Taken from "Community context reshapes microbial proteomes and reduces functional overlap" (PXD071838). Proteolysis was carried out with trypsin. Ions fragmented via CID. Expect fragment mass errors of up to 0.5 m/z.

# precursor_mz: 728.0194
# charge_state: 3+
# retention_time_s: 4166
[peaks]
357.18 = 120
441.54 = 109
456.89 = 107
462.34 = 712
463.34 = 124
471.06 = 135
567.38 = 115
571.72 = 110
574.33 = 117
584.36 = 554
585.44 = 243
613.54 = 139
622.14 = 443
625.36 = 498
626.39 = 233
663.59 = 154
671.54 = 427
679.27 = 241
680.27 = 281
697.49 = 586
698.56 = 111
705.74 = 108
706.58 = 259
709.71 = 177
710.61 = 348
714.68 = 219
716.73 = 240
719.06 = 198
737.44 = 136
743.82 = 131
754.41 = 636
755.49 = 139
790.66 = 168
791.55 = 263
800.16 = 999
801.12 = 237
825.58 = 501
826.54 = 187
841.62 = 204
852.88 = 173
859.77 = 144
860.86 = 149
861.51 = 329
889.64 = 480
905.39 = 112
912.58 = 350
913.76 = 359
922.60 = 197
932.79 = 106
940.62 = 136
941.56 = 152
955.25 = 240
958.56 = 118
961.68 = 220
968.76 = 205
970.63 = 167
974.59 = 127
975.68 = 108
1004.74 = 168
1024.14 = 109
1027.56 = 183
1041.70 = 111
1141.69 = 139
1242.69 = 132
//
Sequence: NEINILGSVTNDSAEYGMVR (confidence 99%)
Bond coverage: 15 of 19
Protein's organism: Butyrivibrio fibrisolvens
Neutral mass: 2181.036 Da
Identified fragments:
m/z 800.16: y15 2+
m/z 462.34: y4
m/z 754.41: y6
m/z 697.49: b6
m/z 584.36: b5
m/z 825.58: y7
m/z 625.36: y5
m/z 889.64: b17 2+
m/z 622.14: y11 2+
m/z 671.54: y12 2+
m/z 913.76: y17 2+
m/z 912.58: y8
m/z 585.44: b5 isotope
m/z 955.25: b18 2+
m/z 626.39: y5 isotope
m/z 841.62: b8
m/z 922.60: b9-H2O
m/z 826.54: y7 isotope
m/z 1027.56: y9
m/z 1004.74: b19 2+
m/z 755.49: y6 isotope
m/z 1141.69: y10
m/z 940.62: b9
m/z 737.44: b7-NH3 or y6-NH3
m/z 1242.69: y11
m/z 463.34: y4 isotope
m/z 357.18: b3
m/z 567.38: b5-NH3
m/z 1041.70: b10
m/z 698.56: b6 isotope
m/z 456.89: y8 2+